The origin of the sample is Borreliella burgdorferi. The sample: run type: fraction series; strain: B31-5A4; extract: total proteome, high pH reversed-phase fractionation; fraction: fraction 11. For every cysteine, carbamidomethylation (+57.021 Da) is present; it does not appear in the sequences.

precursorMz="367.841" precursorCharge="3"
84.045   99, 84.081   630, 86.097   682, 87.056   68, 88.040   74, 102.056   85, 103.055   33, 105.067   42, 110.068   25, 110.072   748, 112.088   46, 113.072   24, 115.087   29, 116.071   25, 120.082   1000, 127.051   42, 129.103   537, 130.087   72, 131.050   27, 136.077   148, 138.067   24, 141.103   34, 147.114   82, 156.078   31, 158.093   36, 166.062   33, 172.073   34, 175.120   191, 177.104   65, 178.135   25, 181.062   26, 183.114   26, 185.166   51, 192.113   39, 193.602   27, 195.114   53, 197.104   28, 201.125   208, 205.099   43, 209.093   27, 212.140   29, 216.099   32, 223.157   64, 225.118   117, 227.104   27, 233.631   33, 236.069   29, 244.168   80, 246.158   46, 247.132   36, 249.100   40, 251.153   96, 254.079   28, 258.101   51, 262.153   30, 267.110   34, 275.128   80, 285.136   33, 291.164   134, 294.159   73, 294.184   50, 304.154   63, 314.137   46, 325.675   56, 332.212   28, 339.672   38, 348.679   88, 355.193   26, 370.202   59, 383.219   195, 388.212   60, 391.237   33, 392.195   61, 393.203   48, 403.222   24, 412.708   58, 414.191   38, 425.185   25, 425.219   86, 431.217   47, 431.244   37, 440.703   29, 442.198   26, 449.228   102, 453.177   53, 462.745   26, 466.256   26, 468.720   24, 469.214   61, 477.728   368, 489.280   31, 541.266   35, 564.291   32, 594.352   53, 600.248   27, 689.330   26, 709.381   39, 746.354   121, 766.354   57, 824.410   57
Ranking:
1. FGNSN[+0.9840]RYSR (prob. 99%)
PTMs: deamidation on N5; Theoretical neutral mass: 1100.4999 Da; Cleavages seen: 8 of 8; Precursor neutral mass: 1100.501 Da; Residues whose order the peaks leave open: none
Labelled peaks: 87.06 imm N; 112.09 imm R-NH3; 120.08 imm F; 136.08 imm Y; 158.09 y_1-NH3; 175.12 y_1; 177.10 a_2; 205.10 b_2; 262.15 y_2; 291.16 y_4++; 339.67 y_5-H2O++; 348.68 y_5++; 392.20 y_6++; 425.22 y_3; 440.70 y_7-NH3++; 468.72 y_8-H2O++; 469.21 y_8-NH3++; 477.73 y_8++; 564.29 y_4-NH3; 766.35 y_6-NH3